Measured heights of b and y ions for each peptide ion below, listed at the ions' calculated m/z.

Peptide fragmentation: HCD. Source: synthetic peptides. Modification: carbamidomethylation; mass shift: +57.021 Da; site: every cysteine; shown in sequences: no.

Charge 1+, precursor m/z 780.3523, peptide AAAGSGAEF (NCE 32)
1. 143.081, 413 b2
2. 166.086, 101 y1
3. 214.119, 258 b3
4. 271.140, 471 b4
5. 295.129, 424 y2
6. 358.172, 321 b5
7. 415.194, 1000 b6
8. 423.187, 288 y4
9. 486.231, 590 b7
10. 510.219, 154 y5
11. 567.241, 183 y6
12. 615.273, 333 b8
13. 638.278, 232 y7

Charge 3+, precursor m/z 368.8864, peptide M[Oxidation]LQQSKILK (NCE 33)
1. 147.113, 1000 y1
2. 187.144, 45 y3^2
3. 251.192, 18 y4^2
4. 260.197, 744 y2
5. 261.127, 45 b2
6. 294.708, 49 y5^2
7. 373.281, 368 y3
8. 389.185, 81 b3
9. 422.766, 27 y7^2
10. 479.308, 22 y8^2
11. 501.376, 96 y4
12. 588.408, 185 y5
13. 716.466, 76 y6
14. 844.525, 17 y7

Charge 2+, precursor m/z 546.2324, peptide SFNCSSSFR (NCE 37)
1. 175.119, 1000 y1
2. 235.108, 449 b2
3. 409.219, 146 y3
4. 496.251, 454 y4
5. 583.283, 390 y5
6. 743.314, 429 y6
7. 857.357, 842 y7

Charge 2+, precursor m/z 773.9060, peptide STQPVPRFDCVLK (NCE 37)
1. 147.113, 598 y1
2. 189.087, 144 b2
3. 260.197, 460 y2
4. 317.146, 103 b3
5. 359.265, 30 y3
6. 414.198, 85 b4
7. 513.267, 33 b5
8. 517.776, 69 y8^2
9. 519.296, 113 y4
10. 615.837, 152 y10^2
11. 766.421, 33 b7
12. 781.391, 165 y6
13. 937.492, 29 y7
14. 1028.516, 498 b9
15. 1034.545, 443 y8
16. 1133.614, 81 y9
17. 1188.547, 291 b10
18. 1230.666, 1000 y10
19. 1287.615, 154 b11
20. 1400.699, 34 b12

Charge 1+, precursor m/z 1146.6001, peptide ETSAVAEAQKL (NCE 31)
1. 260.197, 930 y2
2. 318.130, 194 b3
3. 388.255, 319 y3
4. 389.167, 775 b4
5. 459.293, 1000 y4
6. 488.235, 971 b5
7. 559.272, 677 b6
8. 588.335, 694 y5
9. 659.372, 955 y6
10. 688.315, 869 b7
11. 758.441, 342 y7
12. 759.352, 329 b8
13. 829.478, 326 y8
14. 887.411, 312 b9
15. 1015.505, 213 b10

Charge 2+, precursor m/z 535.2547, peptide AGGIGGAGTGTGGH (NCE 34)
1. 129.066, 114 b2
2. 156.077, 376 y1
3. 186.087, 500 b3
4. 213.098, 192 y2
5. 270.120, 382 y3
6. 293.633, 3 y7^2
7. 299.171, 121 b4
8. 329.151, 8 y8^2
9. 356.193, 41 b5
10. 357.662, 5 y9^2
11. 371.167, 241 y4
12. 386.173, 18 y10^2
13. 413.214, 22 b6
14. 428.189, 325 y5
15. 442.715, 28 y11^2
16. 471.225, 9 y12^2
17. 499.736, 8 y13^2
18. 529.237, 143 y6
19. 586.258, 405 y7
20. 642.321, 2 b9
21. 657.295, 150 y8
22. 714.317, 280 y9
23. 771.338, 1000 y10
24. 884.422, 18 y11
25. 941.444, 14 y12
26. 998.465, 7 y13

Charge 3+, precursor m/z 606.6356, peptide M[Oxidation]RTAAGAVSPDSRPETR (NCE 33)
1. 175.119, 64 y1
2. 251.635, 11 y4^2
3. 276.167, 309 y2
4. 304.144, 10 b2
5. 329.685, 5 y5^2
6. 338.166, 15 b7^2
7. 373.201, 1000 y6^2
8. 405.191, 4 b3
9. 431.216, 10 b9^2
10. 479.241, 33 y8^2
11. 479.742, 12 b10^2
12. 502.262, 99 y4
13. 522.757, 29 y9^2
14. 547.266, 3 b5
15. 572.291, 20 y10^2
16. 604.287, 20 b6
17. 607.810, 11 y11^2
18. 636.321, 64 y12^2
19. 658.822, 26 b13^2
20. 671.839, 52 y13^2
21. 675.324, 82 b7
22. 707.349, 72 b14^2
23. 707.358, 72 y14^2
24. 745.395, 11 y6
25. 757.882, 142 y15^2
26. 771.870, 137 b15^2
27. 774.393, 28 b8
28. 822.394, 19 b16^2
29. 861.425, 24 b9
30. 957.475, 9 y8
31. 1044.507, 5 y9
32. 1073.504, 109 b11

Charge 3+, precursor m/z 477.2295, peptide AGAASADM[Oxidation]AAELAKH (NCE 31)
1. 129.066, 540 b2
2. 156.077, 1000 y1
3. 200.103, 561 b3
4. 234.650, 8 y4^2
5. 271.140, 93 b4
6. 284.172, 131 y2
7. 334.690, 18 y6^2
8. 355.209, 146 y3
9. 358.172, 44 b5
10. 370.208, 23 y7^2
11. 429.209, 8 b6
12. 443.726, 130 y8^2
13. 468.293, 158 y4
14. 501.240, 242 y9^2
15. 536.758, 287 y10^2
16. 544.236, 33 b7
17. 580.274, 762 y11^2
18. 597.336, 196 y5
19. 615.793, 445 y12^2
20. 651.311, 129 y13^2
21. 668.373, 241 y6
22. 679.822, 214 y14^2
23. 691.272, 29 b8
24. 739.410, 172 y7
25. 762.309, 21 b9
26. 886.445, 53 y8
27. 1001.472, 85 y9
28. 1072.509, 35 y10
29. 1159.541, 28 y11

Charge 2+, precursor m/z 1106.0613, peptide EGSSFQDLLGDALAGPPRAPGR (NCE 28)
1. 175.119, 45 y1
2. 329.193, 103 y3
3. 531.812, 236 y11^2
4. 730.920, 1000 y15^2
5. 750.437, 54 y7
6. 751.289, 44 b7
7. 807.458, 42 y8
8. 925.997, 57 y18^2
9. 1013.029, 60 y20^2
10. 1041.540, 486 y21^2
11. 1062.617, 505 y11
12. 1149.506, 204 b11
13. 1234.665, 53 y13
14. 1460.833, 63 y15
15. 1882.929, 49 b19

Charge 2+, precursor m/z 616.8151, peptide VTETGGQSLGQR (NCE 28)
1. 175.119, 88 y1
2. 201.123, 514 b2
3. 303.178, 83 y2
4. 330.166, 117 b3
5. 360.199, 412 y3
6. 431.214, 198 b4
7. 452.236, 153 y9^2
8. 473.283, 160 y4
9. 516.757, 310 y10^2
10. 560.315, 415 y5
11. 567.281, 340 y11^2
12. 688.374, 176 y6
13. 745.395, 334 y7
14. 802.417, 1000 y8
15. 903.464, 938 y9
16. 1032.507, 735 y10
17. 1133.555, 123 y11

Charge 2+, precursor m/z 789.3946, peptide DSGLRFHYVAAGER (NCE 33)
1. 175.119, 375 y1
2. 260.088, 29 b3
3. 304.162, 103 y2
4. 361.183, 35 y3
5. 373.172, 21 b4
6. 407.204, 45 b7^2
7. 432.220, 28 y4
8. 451.728, 27 y8^2
9. 488.735, 66 b8^2
10. 503.257, 68 y5
11. 525.262, 17 y9^2
12. 529.273, 67 b5
13. 538.270, 47 b9^2
14. 573.788, 65 b10^2
15. 609.307, 22 b11^2
16. 637.817, 17 b12^2
17. 676.341, 33 b6
18. 688.365, 32 y12^2
19. 702.339, 13 b13^2
20. 731.881, 1000 y13^2
21. 765.389, 123 y7
22. 813.400, 48 b7
23. 902.448, 113 y8
24. 976.464, 34 b8
25. 1049.516, 119 y9
26. 1075.532, 35 b9
27. 1146.569, 27 b10
28. 1217.606, 19 b11
29. 1274.628, 17 b12
30. 1403.670, 47 b13

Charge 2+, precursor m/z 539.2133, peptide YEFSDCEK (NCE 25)
1. 147.113, 62 y1
2. 276.155, 8 y2
3. 293.113, 628 b2
4. 393.160, 60 y6^2
5. 436.186, 50 y3
6. 440.182, 38 b3
7. 457.682, 8 y7^2
8. 551.213, 39 y4
9. 638.245, 216 y5
10. 785.313, 1000 y6
11. 914.356, 157 y7

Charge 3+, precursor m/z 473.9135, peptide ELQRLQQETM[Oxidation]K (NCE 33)
1. 147.113, 455 y1
2. 243.134, 94 b2
3. 294.148, 436 y2
4. 395.196, 717 y3
5. 524.238, 486 y4
6. 525.274, 744 y8^2
7. 527.294, 114 b4
8. 589.303, 1000 y9^2
9. 645.845, 114 y10^2
10. 652.297, 498 y5
11. 780.356, 118 y6
12. 893.440, 91 y7

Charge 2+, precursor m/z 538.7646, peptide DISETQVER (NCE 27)
1. 175.119, 35 y1
2. 229.118, 169 b2
3. 304.162, 41 y2
4. 316.150, 37 b3
5. 316.672, 13 y5^2
6. 403.230, 49 y3
7. 424.709, 29 y7^2
8. 445.193, 7 b4
9. 481.251, 5 y8^2
10. 531.289, 66 y4
11. 546.241, 9 b5
12. 632.336, 234 y5
13. 674.299, 4 b6
14. 761.379, 133 y6
15. 848.411, 1000 y7